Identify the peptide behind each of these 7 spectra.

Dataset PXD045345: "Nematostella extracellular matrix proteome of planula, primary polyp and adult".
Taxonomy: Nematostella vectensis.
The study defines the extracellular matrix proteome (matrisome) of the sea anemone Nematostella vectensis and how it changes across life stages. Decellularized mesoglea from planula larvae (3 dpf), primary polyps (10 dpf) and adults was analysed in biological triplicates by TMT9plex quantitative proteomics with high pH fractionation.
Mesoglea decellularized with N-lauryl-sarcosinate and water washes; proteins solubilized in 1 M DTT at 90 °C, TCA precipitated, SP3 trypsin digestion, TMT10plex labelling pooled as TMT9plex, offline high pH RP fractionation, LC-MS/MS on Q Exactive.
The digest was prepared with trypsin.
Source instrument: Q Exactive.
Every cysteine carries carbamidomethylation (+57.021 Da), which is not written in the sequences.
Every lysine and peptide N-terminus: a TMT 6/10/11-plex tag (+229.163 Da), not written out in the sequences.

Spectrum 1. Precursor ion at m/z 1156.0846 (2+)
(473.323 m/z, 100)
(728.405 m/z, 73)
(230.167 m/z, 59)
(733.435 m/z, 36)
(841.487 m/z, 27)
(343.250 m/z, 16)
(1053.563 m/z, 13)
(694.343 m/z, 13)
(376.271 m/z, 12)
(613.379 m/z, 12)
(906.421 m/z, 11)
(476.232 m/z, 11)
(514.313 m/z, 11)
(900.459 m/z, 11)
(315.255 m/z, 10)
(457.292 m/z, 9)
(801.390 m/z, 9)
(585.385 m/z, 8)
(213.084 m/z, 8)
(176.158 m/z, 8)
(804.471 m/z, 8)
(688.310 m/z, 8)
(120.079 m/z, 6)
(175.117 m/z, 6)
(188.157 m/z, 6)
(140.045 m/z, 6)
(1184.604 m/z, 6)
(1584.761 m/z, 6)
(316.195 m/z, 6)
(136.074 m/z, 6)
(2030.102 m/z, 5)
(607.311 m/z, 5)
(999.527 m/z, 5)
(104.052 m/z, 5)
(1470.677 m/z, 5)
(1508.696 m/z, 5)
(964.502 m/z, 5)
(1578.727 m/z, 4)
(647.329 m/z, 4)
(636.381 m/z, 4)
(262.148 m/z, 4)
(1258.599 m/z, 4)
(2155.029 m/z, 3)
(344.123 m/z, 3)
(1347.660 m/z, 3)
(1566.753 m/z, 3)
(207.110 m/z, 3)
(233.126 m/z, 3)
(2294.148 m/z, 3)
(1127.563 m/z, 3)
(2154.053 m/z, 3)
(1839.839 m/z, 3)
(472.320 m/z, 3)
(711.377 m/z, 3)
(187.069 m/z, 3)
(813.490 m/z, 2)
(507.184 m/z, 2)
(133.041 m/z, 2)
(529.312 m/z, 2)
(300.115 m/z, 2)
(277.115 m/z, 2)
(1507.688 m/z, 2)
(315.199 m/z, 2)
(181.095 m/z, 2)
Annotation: 376.271 = y1 +K, 473.323 = y2 +P, 636.381 = y3 +Y, 733.435 = y4 +P, 804.471 = y5 +A, 964.502 = y6 +C, 1127.563 = y7 +Y, 1258.599 = y8 +M, 1470.677 = y10 +PD, 343.250 = b1 +L, 457.292 = b2 +N, 514.313 = b3 +G, 613.379 = b4 +V, 728.405 = b5 +D, 841.487 = b6 +L, 1053.563 = b8 +PD, 1184.604 = b9 +M, 1347.660 = b10 +Y, 1507.688 = b11 +C, 1578.727 = b12 +A, 711.377 = b5-NH3, 315.255 = a1, 585.385 = a4, 813.490 = a6, 213.084 = int. PD, 344.123 = int. PDM, 507.184 = int. PDMY, 104.052 = imm. M, 133.041 = imm. C(cam), 136.074 = imm. Y, 230.167 = cleaved tag
Peptide call: LNGVDLPDMYCAPYPK - 90%
Monoisotopic mass: 2310.1794 Da | Precursor neutral mass: 2310.155 Da

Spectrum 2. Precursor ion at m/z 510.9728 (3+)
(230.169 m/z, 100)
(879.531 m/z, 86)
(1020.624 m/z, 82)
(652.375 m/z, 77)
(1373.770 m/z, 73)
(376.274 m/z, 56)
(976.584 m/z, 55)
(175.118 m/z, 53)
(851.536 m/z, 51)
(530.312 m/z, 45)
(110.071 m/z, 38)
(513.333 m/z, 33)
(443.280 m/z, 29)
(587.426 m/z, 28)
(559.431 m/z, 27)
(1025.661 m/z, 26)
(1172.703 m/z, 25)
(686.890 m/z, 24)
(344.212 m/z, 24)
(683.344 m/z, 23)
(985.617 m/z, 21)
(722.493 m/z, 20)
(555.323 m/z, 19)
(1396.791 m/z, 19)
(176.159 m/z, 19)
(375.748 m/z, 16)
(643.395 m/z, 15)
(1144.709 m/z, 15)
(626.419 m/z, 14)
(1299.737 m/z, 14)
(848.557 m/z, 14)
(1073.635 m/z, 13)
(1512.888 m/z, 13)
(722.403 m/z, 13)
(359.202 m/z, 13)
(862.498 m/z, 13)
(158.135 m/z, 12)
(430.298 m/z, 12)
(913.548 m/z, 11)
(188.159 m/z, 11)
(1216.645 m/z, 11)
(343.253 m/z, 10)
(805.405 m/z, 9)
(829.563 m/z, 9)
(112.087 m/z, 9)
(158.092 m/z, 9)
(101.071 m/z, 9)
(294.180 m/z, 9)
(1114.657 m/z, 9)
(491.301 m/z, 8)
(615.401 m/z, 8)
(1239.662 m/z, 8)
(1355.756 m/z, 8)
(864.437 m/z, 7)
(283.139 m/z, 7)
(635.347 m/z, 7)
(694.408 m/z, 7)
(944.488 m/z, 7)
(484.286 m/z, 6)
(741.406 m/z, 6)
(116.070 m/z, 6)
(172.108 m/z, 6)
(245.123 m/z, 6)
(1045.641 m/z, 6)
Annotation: 175.118 = y1 +R, 359.202 = y3 +PS, 555.323 = y5 +PV, 652.375 = y6 +P, 944.488 = y8 +YE, 587.426 = b1 +K, 375.748 = b2++ +Y, 879.531 = b3 +E, 976.584 = b4 +P, 1073.635 = b5 +P, 1172.703 = b6 +V, 158.092 = y1-NH3, 245.123 = y2-NH3, 635.347 = y6-NH3, 862.498 = b3-NH3, 559.431 = a1, 722.493 = a2, 851.536 = a3, 1045.641 = a5, 1144.709 = a6, 294.180 = int. PPV, 112.087 = imm. R-NH3, 230.169 = cleaved tag
Peptide call: KYEPPVPSR - 99%
Monoisotopic mass: 1529.8972 Da | Precursor neutral mass: 1529.897 Da

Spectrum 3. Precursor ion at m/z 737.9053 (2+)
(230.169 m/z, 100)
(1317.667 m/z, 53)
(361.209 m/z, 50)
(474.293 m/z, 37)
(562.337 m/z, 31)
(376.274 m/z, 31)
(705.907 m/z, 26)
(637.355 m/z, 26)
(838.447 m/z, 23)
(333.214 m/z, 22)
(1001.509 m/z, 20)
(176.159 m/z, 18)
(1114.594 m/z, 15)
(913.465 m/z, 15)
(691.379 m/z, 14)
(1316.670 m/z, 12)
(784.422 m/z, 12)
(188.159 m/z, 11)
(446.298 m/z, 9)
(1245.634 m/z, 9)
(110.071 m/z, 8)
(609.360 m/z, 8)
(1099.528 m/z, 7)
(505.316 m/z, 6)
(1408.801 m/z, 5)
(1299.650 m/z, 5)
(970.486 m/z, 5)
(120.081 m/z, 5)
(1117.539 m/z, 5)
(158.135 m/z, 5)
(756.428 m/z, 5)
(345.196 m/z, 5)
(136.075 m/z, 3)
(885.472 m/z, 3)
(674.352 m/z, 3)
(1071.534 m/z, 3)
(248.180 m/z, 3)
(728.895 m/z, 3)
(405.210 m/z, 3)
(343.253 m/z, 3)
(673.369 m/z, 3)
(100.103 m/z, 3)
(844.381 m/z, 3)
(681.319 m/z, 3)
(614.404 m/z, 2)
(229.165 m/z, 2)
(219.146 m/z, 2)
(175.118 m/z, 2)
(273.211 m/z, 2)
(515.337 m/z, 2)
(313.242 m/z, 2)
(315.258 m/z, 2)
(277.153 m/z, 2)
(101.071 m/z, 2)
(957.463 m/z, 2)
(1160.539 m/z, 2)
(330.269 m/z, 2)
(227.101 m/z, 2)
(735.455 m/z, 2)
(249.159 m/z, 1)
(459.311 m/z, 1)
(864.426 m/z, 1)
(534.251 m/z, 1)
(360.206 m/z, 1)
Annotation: 376.274 = y1 +K, 505.316 = y2 +E, 562.337 = y3 +G, 691.379 = y4 +E, 838.447 = y5 +F, 1001.509 = y6 +Y, 1114.594 = y7 +L, 361.209 = b1 +M, 474.293 = b2 +L, 637.355 = b3 +Y, 784.422 = b4 +F, 913.465 = b5 +E, 970.486 = b6 +G, 1099.528 = b7 +E, 673.369 = y4-H2O, 674.352 = y4-NH3, 333.214 = a1, 446.298 = a2, 609.360 = a3, 756.428 = a4, 885.472 = a5, 1071.534 = a7, 728.895 = precursor-H2O++, 249.159 = int. LY-CO, 277.153 = int. LY, 120.081 = imm. F, 136.075 = imm. Y, 230.169 = cleaved tag
Peptide call: MLYFEGEK - 99%
Monoisotopic mass: 1473.7943 Da | Precursor neutral mass: 1473.796 Da

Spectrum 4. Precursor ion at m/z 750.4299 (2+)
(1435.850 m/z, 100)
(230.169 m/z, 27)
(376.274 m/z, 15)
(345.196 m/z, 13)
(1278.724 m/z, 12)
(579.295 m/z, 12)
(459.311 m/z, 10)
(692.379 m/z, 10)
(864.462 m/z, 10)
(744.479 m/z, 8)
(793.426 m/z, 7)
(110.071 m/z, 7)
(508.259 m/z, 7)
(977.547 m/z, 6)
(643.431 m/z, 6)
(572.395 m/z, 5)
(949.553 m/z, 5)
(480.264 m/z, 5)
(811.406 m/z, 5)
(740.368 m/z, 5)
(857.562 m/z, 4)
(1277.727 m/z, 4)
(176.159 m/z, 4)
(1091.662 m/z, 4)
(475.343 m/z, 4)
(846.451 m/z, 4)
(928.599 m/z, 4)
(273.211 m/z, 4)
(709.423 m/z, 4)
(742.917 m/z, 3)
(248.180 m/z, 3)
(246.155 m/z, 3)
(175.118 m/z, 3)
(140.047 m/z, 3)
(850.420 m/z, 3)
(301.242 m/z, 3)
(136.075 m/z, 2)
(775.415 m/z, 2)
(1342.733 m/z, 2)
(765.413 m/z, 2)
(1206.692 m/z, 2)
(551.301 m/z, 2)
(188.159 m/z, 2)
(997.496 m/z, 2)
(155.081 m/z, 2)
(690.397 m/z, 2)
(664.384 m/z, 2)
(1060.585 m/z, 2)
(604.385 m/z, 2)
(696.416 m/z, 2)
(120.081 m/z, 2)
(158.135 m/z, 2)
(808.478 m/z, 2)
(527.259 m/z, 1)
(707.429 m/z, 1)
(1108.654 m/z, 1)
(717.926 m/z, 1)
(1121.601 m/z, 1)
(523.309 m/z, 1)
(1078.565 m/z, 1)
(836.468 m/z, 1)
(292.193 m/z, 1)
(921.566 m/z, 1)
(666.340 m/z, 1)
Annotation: 376.274 = y1 +K, 523.309 = y2 +M(+15.99), 707.429 = y4 +AI, 808.478 = y5 +T, 921.566 = y6 +L, 345.196 = b1 +D, 508.259 = b2 +Y, 579.295 = b3 +A, 692.379 = b4 +L, 793.426 = b5 +T, 864.462 = b6 +A, 977.547 = b7 +I, 459.311 = y2-CH4SO, 572.395 = y3-CH4SO, 643.431 = y4-CH4SO, 690.397 = y4-NH3, 744.479 = y5-CH4SO, 857.562 = y6-CH4SO, 928.599 = y7-CH4SO, 1091.662 = y8-CH4SO, 775.415 = b5-H2O, 846.451 = b6-H2O, 1060.585 = b8-CH4SO, 480.264 = a2, 551.301 = a3, 664.384 = a4, 836.468 = a6, 949.553 = a7, 136.075 = imm. Y, 230.169 = cleaved tag
Peptide call: DYALTAIM(+15.99)K - 99%
Monoisotopic mass: 1498.8471 Da | Precursor neutral mass: 1498.845 Da

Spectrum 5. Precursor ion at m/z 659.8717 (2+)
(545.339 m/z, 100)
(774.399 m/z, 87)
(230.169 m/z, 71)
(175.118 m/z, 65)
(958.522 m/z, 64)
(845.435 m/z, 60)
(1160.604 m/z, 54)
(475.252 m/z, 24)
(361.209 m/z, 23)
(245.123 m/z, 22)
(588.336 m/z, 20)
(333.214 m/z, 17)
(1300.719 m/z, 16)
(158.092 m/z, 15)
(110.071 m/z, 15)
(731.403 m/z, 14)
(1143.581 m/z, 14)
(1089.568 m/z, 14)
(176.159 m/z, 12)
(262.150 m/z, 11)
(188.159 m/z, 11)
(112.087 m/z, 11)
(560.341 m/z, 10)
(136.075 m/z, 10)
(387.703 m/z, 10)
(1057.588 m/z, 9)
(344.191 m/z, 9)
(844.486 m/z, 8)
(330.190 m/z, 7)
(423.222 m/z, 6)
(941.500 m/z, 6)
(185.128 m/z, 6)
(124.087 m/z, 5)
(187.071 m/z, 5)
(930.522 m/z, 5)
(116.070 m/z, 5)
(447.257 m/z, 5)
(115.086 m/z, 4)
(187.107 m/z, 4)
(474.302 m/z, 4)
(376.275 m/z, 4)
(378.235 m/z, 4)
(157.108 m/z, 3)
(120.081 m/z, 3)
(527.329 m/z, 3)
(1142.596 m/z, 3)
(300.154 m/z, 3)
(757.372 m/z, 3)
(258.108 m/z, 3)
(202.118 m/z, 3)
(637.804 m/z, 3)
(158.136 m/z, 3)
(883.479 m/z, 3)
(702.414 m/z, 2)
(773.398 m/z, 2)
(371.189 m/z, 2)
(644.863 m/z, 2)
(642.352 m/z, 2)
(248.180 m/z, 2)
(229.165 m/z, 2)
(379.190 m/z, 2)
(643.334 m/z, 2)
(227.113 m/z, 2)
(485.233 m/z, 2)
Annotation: 175.118 = y1 +R, 262.150 = y2 +S, 474.302 = y4 +LV, 545.339 = y5 +A, 731.403 = y7 +AD, 844.486 = y8 +L, 361.209 = b1 +M, 475.252 = b2 +N, 588.336 = b3 +L, 774.399 = b5 +AD, 845.435 = b6 +A, 958.522 = b7 +L, 1057.588 = b8 +V, 157.108 = y1-H2O, 158.092 = y1-NH3, 245.123 = y2-NH3, 344.191 = y3-NH3, 527.329 = y5-H2O, 643.334 = y6-NH3, 757.372 = b5-NH3, 941.500 = b7-NH3, 333.214 = a1, 447.257 = a2, 560.341 = a3, 930.522 = a7, 185.128 = int. LA, 187.071 = int. AD, 187.107 = int. VS, 258.108 = int. ADA, 300.154 = int. LAD, 371.189 = int. LADA, 112.087 = imm. R-NH3, 230.169 = cleaved tag
Peptide call: MNLADALVSR - 99%
Monoisotopic mass: 1317.7278 Da | Precursor neutral mass: 1317.729 Da

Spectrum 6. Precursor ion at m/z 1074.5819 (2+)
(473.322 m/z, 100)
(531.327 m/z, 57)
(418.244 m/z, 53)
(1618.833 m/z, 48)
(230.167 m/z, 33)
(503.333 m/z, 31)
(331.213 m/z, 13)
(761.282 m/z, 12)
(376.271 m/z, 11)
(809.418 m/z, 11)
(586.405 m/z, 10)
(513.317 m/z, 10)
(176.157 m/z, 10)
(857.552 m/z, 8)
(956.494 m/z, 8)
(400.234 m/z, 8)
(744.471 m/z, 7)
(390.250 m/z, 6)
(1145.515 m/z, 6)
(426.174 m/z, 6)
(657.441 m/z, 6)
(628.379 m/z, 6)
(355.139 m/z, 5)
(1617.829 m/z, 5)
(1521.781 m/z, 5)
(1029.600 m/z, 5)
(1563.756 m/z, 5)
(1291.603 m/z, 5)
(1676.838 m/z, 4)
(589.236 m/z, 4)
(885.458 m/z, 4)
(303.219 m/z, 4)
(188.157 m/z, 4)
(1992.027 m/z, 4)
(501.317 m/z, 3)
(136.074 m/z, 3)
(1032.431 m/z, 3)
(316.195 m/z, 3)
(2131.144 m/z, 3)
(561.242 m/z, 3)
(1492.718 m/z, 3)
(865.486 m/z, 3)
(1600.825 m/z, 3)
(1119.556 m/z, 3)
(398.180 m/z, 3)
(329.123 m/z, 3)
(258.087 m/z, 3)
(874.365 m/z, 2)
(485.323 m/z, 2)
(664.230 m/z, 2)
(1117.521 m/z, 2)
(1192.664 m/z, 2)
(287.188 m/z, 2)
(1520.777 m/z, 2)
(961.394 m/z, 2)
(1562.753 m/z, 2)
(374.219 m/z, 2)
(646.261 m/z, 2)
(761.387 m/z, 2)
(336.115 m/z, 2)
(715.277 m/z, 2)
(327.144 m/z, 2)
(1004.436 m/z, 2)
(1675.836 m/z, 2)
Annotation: 376.271 = y1 +K, 473.322 = y2 +P, 586.405 = y3 +L, 657.441 = y4 +A, 744.471 = y5 +S, 857.552 = y6 +L, 1029.600 = y8 +GD, 1192.664 = y9 +Y, 1520.777 = y12 +PCA, 1617.829 = y13 +P, 809.418 = y13++, 331.213 = b1 +T, 418.244 = b2 +S, 531.327 = b3 +L, 628.379 = b4 +P, 885.458 = b6 +PC, 956.494 = b7 +A, 1119.556 = b8 +Y, 1291.603 = b10 +GD, 1562.753 = b13 +LSA, 1675.836 = b14 +L, 400.234 = b2-H2O, 513.317 = b3-H2O, 303.219 = a1, 390.250 = a2, 503.333 = a3, 258.087 = int. PC, 329.123 = int. PCA, 336.115 = int. YGD, 355.139 = int. PPC, 426.174 = int. PPCA, 589.236 = int. PPCAY, 646.261 = int. PPCAYG, 664.230 = int. PCAYGD, 136.074 = imm. Y, 230.167 = cleaved tag
Peptide call: TSLPPCAYGDLSALPK - 99%
Monoisotopic mass: 2147.1702 Da | Precursor neutral mass: 2147.149 Da

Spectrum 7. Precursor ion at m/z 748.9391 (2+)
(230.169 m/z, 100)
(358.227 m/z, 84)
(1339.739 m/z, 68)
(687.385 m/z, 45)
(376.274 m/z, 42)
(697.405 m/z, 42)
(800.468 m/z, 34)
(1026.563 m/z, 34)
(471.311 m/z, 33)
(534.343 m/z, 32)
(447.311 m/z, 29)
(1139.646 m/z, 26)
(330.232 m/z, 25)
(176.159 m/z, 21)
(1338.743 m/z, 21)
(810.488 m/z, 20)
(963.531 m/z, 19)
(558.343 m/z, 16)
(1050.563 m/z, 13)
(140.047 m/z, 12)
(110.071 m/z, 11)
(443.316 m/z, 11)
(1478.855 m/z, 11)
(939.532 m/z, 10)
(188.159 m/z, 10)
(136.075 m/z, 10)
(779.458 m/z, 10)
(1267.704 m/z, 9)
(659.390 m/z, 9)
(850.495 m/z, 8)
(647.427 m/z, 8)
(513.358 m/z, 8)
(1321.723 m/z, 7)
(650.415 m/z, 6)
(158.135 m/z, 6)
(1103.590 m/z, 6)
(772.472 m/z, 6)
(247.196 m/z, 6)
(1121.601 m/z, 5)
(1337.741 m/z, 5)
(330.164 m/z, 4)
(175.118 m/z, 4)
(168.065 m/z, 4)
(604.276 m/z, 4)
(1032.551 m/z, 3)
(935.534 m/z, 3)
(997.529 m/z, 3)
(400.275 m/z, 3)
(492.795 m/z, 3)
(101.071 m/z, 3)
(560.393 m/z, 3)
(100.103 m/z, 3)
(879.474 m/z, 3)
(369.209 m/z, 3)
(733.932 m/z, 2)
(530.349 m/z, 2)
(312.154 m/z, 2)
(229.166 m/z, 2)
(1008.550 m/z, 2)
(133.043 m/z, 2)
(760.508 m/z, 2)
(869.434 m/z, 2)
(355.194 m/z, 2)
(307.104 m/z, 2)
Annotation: 376.274 = y1 +K, 447.311 = y2 +A, 534.343 = y3 +S, 697.405 = y4 +Y, 810.488 = y5 +I, 939.532 = y6 +E, 1026.563 = y7 +S, 1139.646 = y8 +I, 358.227 = b1 +Q, 471.311 = b2 +I, 558.343 = b3 +S, 687.385 = b4 +E, 800.468 = b5 +I, 963.531 = b6 +Y, 1050.563 = b7 +S, 1121.601 = b8 +A, 1008.550 = y7-H2O, 1032.551 = b7-H2O, 1103.590 = b8-H2O, 330.232 = a1, 443.316 = a2, 530.349 = a3, 659.390 = a4, 772.472 = a5, 935.534 = a6, 312.154 = int. ISE-H2O, 330.164 = int. ISE, 101.071 = imm. Q, 136.075 = imm. Y, 230.169 = cleaved tag
Peptide call: QISEIYSAK - 99%
Monoisotopic mass: 1495.8652 Da | Precursor neutral mass: 1495.864 Da